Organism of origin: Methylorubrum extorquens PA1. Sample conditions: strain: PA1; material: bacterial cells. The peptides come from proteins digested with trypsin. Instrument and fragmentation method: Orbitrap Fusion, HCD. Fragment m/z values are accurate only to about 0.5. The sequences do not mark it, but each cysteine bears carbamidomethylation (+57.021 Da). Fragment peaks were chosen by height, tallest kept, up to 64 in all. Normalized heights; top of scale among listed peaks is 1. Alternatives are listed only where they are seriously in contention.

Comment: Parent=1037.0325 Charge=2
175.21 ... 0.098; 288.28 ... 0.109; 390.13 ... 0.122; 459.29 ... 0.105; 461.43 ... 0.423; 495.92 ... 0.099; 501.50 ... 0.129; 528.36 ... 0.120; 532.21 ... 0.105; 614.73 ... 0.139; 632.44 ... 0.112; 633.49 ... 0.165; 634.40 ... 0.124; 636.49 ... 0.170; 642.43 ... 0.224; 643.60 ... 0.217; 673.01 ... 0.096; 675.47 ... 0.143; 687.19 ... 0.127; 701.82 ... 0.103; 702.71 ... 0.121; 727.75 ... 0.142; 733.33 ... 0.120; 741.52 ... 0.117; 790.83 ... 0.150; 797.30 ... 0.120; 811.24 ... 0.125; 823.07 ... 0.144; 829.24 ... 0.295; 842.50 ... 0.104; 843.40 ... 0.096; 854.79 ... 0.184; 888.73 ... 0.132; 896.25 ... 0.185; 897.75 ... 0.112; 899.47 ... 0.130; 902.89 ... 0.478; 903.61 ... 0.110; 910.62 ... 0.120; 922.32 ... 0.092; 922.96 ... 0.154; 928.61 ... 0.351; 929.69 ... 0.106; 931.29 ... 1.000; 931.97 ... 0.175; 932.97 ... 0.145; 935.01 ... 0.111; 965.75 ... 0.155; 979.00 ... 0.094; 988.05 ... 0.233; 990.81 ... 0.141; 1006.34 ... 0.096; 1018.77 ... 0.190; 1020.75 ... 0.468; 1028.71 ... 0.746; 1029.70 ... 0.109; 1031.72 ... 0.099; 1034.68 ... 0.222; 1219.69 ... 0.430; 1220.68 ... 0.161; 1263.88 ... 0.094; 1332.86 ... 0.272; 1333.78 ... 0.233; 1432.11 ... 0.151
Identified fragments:
175.21: y1 +R
461.43: y5
633.49: y7 +GD
928.61: y10 +GTH
1219.69: y12 +YQ
1332.86: y13 +I
902.89: y18²⁺
931.29: y19²⁺ +G
642.43: b7
741.52: b8 +V
854.79: b9 +I
910.62: y10-H2O
929.69: y10 M+1
1220.68: y12 M+1
1333.78: y13 M+1
Peptide matches:
  VIGPGAFVIYQGTHGDAGASR (99%)
Modified residues: none
Formula: C92H141N27O28
Calculated monoisotopic mass: 2072.0439 Da
Share of listed intensity explained: 37%
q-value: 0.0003